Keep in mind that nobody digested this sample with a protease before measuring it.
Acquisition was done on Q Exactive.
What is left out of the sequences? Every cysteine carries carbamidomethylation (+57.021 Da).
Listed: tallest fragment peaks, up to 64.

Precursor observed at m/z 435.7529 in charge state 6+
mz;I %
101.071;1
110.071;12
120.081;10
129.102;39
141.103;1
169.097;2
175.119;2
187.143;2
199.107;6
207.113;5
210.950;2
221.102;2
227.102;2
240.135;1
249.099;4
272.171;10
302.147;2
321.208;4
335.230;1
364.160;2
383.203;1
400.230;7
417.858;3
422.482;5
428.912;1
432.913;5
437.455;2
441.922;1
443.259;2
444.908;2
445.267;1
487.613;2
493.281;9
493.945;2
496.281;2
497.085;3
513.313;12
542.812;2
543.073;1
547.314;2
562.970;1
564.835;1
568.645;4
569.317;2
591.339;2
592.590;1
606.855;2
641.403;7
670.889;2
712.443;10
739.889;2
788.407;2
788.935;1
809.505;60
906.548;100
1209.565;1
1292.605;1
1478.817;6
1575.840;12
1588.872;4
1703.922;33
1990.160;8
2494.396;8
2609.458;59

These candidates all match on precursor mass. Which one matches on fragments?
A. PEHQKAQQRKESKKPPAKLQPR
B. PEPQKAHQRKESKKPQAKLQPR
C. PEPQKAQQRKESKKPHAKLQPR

A, that is, PEHQKAQQRKESKKPPAKLQPR. Matched ions (b and y): 15 for A, 9 for B and 8 for C.

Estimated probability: 99%
Labelled peaks:
  101.071 immonium Q
  110.071 immonium H
  141.103 int. PA-CO
  169.097 int. PA
  175.119 y1
  199.107 a2
  227.102 b2
  272.171 y2
  302.147 b5-NH3++
  321.208 y5++
  364.160 b3
  383.203 y3-NH3
  400.230 y3
  432.913 p-NH3^6
  445.267 y8-NH3++
  496.281 y4-NH3
  513.313 y4
  568.645 b14+++
  641.403 y5
  712.443 y6
  809.505 y7
  906.548 y8
  1575.840 b13
  1703.922 b14
  1990.160 y17
  2494.396 y21-H2O
  2609.458 p